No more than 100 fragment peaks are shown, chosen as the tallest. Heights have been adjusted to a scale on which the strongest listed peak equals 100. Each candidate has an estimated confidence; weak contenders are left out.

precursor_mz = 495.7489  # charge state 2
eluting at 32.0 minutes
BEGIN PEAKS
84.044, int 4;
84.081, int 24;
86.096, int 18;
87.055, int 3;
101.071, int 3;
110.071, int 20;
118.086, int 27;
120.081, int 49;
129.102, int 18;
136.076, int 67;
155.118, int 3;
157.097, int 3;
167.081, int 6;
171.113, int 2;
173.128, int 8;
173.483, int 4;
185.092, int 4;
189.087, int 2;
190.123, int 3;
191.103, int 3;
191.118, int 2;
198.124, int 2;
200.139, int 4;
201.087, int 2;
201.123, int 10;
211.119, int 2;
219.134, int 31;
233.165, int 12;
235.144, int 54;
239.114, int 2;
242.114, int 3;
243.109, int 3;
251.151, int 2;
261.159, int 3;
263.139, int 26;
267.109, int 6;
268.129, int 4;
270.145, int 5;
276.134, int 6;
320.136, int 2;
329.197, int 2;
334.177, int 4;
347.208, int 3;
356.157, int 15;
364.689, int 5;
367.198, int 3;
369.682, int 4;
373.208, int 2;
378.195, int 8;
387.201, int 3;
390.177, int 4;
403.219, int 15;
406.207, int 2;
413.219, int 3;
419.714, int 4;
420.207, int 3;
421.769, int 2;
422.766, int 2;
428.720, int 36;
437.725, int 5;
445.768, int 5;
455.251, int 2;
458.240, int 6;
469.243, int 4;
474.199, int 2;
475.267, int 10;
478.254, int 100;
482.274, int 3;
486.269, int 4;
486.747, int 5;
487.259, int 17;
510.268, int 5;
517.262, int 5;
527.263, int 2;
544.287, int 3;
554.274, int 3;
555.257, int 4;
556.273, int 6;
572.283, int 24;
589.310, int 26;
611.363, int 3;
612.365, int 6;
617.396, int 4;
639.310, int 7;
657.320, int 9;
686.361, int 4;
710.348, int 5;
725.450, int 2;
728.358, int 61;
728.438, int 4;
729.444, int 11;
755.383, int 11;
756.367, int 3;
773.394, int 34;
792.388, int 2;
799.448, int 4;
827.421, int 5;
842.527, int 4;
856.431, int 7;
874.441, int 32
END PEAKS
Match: YVATSIHEA
Confidence: 99%
Formula: C44H67N11O15; Precursor error: +1.4 ppm; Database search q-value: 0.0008; Organism: Homo sapiens
Matched peaks:
  84.044 imm E-H2O
  86.096 imm L/I
  110.071 imm H
  136.076 imm Y
  201.087 y2-H2O
  235.144 a2
  263.139 b2
  334.177 b3
  356.157 y3
  373.208 int ATSI
  469.243 y4
  486.747 parent-H2O++
  556.273 y5
  639.310 y6-H2O
  657.320 y6
  710.348 y7-H2O
  728.358 y7
  827.421 y8

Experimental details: Species of origin: Homo sapiens. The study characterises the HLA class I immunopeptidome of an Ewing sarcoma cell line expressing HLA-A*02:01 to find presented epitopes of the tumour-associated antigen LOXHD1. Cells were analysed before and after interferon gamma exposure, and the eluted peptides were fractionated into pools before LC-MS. Sample conditions: run type: fraction series; strain: SK-N-MC expressing HLA-A*02:01; material: cells; health: Ewing sarcoma; treatment: interferon gamma; dose: 100 IU/mL; time: 24 h; extract: HLA class I peptides (bb7.2 immunoprecipitation); fraction: 1. Proteolytic digestion was not part of the sample preparation. How were the spectra acquired? On Orbitrap Fusion, using HCD.